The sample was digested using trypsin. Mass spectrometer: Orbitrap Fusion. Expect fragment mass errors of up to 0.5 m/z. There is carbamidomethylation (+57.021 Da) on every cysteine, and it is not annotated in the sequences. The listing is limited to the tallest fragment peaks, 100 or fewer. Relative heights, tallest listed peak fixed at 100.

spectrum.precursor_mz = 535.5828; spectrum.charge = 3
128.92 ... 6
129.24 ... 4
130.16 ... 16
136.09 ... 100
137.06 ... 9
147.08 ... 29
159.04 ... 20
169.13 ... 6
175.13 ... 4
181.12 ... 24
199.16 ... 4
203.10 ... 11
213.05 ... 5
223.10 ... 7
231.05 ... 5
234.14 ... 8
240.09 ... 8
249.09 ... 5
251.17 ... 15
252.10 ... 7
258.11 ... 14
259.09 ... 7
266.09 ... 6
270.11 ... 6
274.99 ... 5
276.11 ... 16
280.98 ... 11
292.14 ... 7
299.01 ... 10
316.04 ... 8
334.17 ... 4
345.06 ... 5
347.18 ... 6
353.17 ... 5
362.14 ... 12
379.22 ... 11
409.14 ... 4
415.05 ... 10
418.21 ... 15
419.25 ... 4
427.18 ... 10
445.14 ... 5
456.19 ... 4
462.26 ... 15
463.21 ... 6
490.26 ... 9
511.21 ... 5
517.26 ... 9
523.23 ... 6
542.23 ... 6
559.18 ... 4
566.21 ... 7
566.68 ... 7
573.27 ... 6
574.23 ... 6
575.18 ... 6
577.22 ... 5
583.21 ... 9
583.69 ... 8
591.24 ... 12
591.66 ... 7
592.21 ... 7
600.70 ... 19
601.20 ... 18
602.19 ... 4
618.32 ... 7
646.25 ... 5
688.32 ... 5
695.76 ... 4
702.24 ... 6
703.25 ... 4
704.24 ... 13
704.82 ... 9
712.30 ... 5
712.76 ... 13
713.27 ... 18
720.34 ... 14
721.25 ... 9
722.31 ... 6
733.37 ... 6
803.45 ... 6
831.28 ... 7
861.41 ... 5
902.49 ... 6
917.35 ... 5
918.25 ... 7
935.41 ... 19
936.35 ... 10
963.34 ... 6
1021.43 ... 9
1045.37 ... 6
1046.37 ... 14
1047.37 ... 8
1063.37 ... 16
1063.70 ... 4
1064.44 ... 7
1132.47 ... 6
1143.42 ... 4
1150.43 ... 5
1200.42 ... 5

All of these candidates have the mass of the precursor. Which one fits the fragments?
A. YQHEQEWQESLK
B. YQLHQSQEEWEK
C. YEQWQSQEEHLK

(B)

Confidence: 99%
Fragment ions:
  136.09 immonium Y
  147.08 y1
  159.04 immonium W
  600.70 y9^2+
  935.41 y7
  1063.37 y8
  276.11 y2
  462.26 y3
  1046.37 y8-NH3
  258.11 y2-H2O
  720.34 y5
  712.76 y11-NH3^2+ or y11-H2O^2+
  591.24 y4
  203.10 b3^2+
  379.22 b6^2+
  936.35 y7 isotope
  1047.37 y8-NH3 isotope
  292.14 b2
  573.27 y4-H2O
  542.23 b4
  463.21 y3 isotope
  702.24 y5-H2O
  445.14 y3-NH3
  1200.42 y9
  1143.42 b9